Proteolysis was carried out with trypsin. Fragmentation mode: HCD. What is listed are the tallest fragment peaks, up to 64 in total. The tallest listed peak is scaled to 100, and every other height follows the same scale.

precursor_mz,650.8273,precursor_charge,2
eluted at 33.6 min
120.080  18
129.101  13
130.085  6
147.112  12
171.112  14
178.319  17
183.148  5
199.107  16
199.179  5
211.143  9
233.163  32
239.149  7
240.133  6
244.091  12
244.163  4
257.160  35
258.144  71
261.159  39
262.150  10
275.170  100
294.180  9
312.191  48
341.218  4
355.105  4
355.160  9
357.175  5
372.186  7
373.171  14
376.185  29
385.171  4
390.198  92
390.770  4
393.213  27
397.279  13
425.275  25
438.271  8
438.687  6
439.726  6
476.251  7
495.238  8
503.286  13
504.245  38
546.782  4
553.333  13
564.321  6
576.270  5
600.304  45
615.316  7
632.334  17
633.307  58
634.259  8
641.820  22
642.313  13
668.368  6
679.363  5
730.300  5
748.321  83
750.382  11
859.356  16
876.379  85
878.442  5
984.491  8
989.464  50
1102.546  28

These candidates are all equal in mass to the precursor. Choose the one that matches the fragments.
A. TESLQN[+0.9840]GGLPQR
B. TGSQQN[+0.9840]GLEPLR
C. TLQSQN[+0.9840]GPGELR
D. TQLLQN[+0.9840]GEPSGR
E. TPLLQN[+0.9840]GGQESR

E.

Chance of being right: 0.95
Peaks accounted for: 171.112: a2; 183.148: internal PL-CO; 199.107: b2; 211.143: internal PL; 244.091: internal QN[+0.9840]; 262.150: y2; 294.180: b3-H2O; 312.191: b3; 357.175: internal LQN[+0.9840]; 397.279: a4; 425.275: b4; 495.238: y9++; 553.333: b5; 576.270: y5; 600.304: y11++; 641.820: precursor-H2O++; 642.313: precursor-NH3++; 748.321: y7; 859.356: y8-NH3; 876.379: y8; 989.464: y9; 1102.546: y10